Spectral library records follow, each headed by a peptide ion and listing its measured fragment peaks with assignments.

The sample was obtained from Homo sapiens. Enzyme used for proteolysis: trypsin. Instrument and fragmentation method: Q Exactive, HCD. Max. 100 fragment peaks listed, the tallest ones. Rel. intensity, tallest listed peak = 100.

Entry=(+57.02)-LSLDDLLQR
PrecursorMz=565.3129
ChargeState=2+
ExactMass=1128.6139
m/e        rel_int    Ion
--------------------------------
84.044     5          immonium Q-NH3
84.081     4
86.096     68         immonium L/I
87.044     3
87.055     2
88.039     1          immonium D
89.060     13
98.096     7
101.071    4          immonium Q
102.055    3
106.049    2
110.071    7
120.080    36
127.086    1
128.106    2
129.065    2
129.101    6
130.064    2
130.085    2
132.101    3
133.042    2
133.085    13
136.075    8
141.101    2
143.117    100        a1
147.112    3
155.081    4
156.076    2
157.133    1
158.091    1          y1-NH3
159.090    2
166.085    2
167.092    5
171.112    9          b1
173.127    3          int. SL-CO
175.118    10         y1
177.112    3
183.148    6
185.091    2
185.127    6
185.164    1
195.111    2
201.122    4          int. SL
211.143    2
212.138    3
213.086    8
213.122    16
227.101    2
230.149    8          a2
233.164    5
240.132    10         b2-H2O
242.147    3          int. LQ
251.174    1
252.167    1
253.126    2
258.143    9          b2
260.194    1
261.157    2
268.163    2
284.122    2
286.150    3          y2-NH3
303.176    3          y2
326.169    2
333.691    3
344.143    2          int. LDD
382.218    11
396.214    2
405.186    1
416.257    4          y3
424.288    1
444.162    1
452.281    2
452.757    7
526.246    2
529.341    11         y4
537.368    2
584.312    3
644.367    12         y5
717.866    1
759.394    16         y6
800.400    4
801.393    2
810.354    1
818.405    3
868.404    1
872.477    22         y7
874.468    2
889.485    4
890.474    2
891.538    5
904.492    1
917.482    2
918.464    2
941.499    3          y8-H2O
942.487    1          y8-NH3
959.509    27         y8
961.498    2
969.496    3
971.493    1
1127.578   1
END
How sure: fairly high, 85%